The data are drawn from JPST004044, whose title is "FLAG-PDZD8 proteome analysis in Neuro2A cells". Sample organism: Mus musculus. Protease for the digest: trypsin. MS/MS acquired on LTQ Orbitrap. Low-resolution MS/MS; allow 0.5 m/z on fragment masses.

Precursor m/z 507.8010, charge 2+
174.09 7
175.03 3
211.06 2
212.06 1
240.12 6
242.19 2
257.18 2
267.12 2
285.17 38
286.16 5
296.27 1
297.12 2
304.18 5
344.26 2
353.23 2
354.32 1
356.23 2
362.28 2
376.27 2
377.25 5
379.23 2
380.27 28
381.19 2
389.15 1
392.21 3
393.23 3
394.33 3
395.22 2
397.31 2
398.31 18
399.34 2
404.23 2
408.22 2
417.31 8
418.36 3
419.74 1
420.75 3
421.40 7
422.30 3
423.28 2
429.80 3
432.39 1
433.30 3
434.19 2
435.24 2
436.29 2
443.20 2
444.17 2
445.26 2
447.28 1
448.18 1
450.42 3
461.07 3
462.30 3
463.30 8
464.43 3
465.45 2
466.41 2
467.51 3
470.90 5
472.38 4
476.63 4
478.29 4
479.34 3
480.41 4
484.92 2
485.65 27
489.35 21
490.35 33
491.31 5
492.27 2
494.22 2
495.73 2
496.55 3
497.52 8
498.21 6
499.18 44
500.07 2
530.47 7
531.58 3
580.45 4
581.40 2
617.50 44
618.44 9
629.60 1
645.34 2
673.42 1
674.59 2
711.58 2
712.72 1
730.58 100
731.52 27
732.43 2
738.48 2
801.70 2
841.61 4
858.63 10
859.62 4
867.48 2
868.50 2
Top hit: [+57.0215]-VQLSLLER
Posterior probability: 80%
Alternatives: none
Measured neutral mass: 1013.587 Da
Assignments: 730.58 = y6 | 617.50 = y5 | 499.18 = p-H2O^2 | 285.17 = b2 | 380.27 = b3-H2O | 731.52 = y6 iso1 | 398.31 = b3 | 858.63 = y7 | 618.44 = y5 iso1 | 417.31 = y3 | 530.47 = y4 | 304.18 = y2 | 580.45 = b5-H2O | 841.61 = y7-NH3 | 859.62 = y7 iso1 | 418.36 = y3 iso1 | 531.58 = y4 iso1 | 381.19 = b3-H2O iso1